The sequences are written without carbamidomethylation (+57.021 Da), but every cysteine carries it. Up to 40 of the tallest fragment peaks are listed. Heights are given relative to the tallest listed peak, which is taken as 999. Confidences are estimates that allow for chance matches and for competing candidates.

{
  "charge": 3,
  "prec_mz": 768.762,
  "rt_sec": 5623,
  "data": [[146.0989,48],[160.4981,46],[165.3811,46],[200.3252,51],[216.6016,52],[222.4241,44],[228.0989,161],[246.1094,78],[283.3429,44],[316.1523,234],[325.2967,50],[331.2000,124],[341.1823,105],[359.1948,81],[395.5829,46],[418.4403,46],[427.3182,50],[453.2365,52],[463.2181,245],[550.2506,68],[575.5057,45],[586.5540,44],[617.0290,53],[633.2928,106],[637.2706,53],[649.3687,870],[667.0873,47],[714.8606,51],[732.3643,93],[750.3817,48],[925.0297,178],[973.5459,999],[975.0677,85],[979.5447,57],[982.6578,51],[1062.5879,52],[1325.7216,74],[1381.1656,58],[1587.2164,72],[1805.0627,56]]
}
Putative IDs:
- ASSLPPNALKPAFGPPDKVAAQK - possible, 60%
Precursor neutral mass: 2303.264 Da
Identified fragments: 1325.72 [y13], 925.03 [y18++], 973.55 [y19++], 246.11 [b3], 359.19 [b4], 979.54 [b10], 228.10 [b3-H2O], 341.18 [b4-H2O], 331.20 [a4]

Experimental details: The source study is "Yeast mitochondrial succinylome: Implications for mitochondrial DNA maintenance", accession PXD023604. Biological source: Saccharomyces cerevisiae. The digesting enzyme was trypsin. Acquisition details: instrument LTQ Orbitrap Elite, fragmentation HCD.